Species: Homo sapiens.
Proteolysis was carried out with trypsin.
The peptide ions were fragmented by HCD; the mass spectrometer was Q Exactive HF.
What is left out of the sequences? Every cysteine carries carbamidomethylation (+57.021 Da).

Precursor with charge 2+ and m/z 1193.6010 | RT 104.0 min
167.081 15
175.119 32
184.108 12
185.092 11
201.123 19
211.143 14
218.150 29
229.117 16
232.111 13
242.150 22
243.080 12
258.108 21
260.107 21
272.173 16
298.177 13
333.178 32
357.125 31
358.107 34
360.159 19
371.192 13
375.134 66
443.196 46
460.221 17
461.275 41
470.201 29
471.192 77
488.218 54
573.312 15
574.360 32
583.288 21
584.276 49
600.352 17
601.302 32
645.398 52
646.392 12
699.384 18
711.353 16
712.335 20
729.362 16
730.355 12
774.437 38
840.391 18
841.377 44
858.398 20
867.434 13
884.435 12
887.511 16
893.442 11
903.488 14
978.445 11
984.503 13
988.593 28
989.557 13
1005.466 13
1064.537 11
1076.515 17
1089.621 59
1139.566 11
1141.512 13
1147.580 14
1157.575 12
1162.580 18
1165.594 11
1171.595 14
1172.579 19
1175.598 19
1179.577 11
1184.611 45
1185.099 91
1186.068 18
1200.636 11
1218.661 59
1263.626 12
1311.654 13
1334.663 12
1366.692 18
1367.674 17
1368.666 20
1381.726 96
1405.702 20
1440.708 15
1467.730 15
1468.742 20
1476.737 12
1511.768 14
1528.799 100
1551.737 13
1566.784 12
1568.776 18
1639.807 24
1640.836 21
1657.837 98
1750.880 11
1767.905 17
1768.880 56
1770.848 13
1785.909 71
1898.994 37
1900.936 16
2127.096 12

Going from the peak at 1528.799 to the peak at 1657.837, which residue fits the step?
The spacing of 129.038 matches glutamate (E), whose residue mass is 129.043.

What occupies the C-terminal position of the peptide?
K, lysine.

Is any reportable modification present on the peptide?
None to report.

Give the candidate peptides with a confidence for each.
QMDLLQEFYETTLEALKDAK
Match confidence: 0.99

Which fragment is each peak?
| m/z | ion |
|---|---|
| 218.150 | y2+ |
| 333.178 | y3+ |
| 461.275 | y4+ |
| 574.360 | y5+ |
| 645.398 | y6+ |
| 774.437 | y7+ |
| 887.511 | y8+ |
| 1089.621 | y10+ |
| 1218.661 | y11+ |
| 1381.726 | y12+ |
| 1528.799 | y13+ |
| 1657.837 | y14+ |
| 1785.909 | y15+ |
| 893.442 | y15++ |
| 1898.994 | y16+ |
| 2127.096 | y18+ |
| 260.107 | b2+ |
| 375.134 | b3+ |
| 488.218 | b4+ |
| 601.302 | b5+ |
| 729.362 | b6+ |
| 858.398 | b7+ |
| 1005.466 | b8+ |
| 201.123 | y2-NH3+ |
| 1200.636 | y11-H2O+ |
| 1511.768 | y13-NH3+ |
| 1639.807 | y14-H2O+ |
| 1767.905 | y15-H2O+ |
| 1768.880 | y15-NH3+ |
| 884.435 | y15-H2O++ |
| 243.080 | b2-NH3+ |
| 357.125 | b3-H2O+ |
| 358.107 | b3-NH3+ |
| 470.201 | b4-H2O+ |
| 471.192 | b4-NH3+ |
| 583.288 | b5-H2O+ |
| 584.276 | b5-NH3+ |
| 711.353 | b6-H2O+ |
| 712.335 | b6-NH3+ |
| 840.391 | b7-H2O+ |
| 841.377 | b7-NH3+ |
| 1076.515 | b18-NH3++ |
| 232.111 | a2+ |
| 460.221 | a4+ |
| 573.312 | a5+ |
| 1184.611 | precursor-H2O++ |
| 1185.099 | precursor-NH3++ |
| 229.117 | internal-DL |
| 242.150 | internal-LQ |
| 258.108 | internal-QE |
| 360.159 | internal-MDL |
| 371.192 | internal-LQE |

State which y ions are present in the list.
y2, y3, y4, y5, y6, y7, y8, y10, y11, y12, y13, y14, y15, y16 and y18.

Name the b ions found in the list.
b2, b3, b4, b5, b6, b7 and b8.